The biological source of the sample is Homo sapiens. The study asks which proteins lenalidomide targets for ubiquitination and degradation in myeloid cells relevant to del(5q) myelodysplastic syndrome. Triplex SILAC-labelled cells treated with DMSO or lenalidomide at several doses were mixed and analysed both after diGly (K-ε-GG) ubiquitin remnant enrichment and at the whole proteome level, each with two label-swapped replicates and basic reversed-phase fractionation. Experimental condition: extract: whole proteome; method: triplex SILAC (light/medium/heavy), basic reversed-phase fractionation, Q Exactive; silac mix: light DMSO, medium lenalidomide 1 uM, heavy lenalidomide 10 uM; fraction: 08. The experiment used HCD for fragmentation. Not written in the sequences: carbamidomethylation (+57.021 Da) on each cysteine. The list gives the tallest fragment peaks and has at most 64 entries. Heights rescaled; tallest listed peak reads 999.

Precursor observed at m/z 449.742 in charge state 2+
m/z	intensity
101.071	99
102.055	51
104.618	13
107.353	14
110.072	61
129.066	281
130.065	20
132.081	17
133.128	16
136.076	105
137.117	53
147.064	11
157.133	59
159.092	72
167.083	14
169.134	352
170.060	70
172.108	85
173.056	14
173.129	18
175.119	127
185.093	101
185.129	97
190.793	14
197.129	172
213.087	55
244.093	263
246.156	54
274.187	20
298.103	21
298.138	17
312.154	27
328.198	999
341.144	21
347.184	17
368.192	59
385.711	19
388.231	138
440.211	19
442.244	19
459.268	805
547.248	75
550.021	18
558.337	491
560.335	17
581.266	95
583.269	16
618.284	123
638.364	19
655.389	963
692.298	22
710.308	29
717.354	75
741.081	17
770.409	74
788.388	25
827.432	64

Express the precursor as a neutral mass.
That works out to 897.469 Da: (m/z − 1.00728) × 2.

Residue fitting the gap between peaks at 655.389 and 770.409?
The observed gap, 115.020, agrees with the residue mass of aspartate (D), 115.027.

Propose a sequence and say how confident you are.
AGDPVANVR
Reliability: very strong
Alternative assignments: n/a

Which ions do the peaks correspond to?
a2 at 101.071; b2 at 129.066; internal PV-CO at 169.134; internal GD at 173.056; y1 at 175.119; internal DP-CO at 185.093; internal PV at 197.129; internal DP at 213.087; b3 at 244.093; y2 at 274.187; internal DPV at 312.154; y6(2+) at 328.198; b4 at 341.144; y7(2+) at 385.711; y3 at 388.231; b5 at 440.211; y4-NH3 at 442.244; y4 at 459.268; y5 at 558.337; y6-NH3 at 638.364; y6 at 655.389; y7 at 770.409; y8 at 827.432

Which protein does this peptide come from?
Serine/threonine-protein phosphatase 2A 65 kDa regulatory subunit A alpha isoform (PPP2R1A, P30153), residues 529 to 537.

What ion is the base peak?
m/z 328.198 is assigned as y6(2+), that is, the last 6 residues (PVANVR), charge 2+.

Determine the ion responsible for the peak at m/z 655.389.
m/z 655.389 = y6; the last 6 residues (PVANVR), charge 1+.

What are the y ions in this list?
y1, y2, y3, y4, y5, y6, y7 and y8.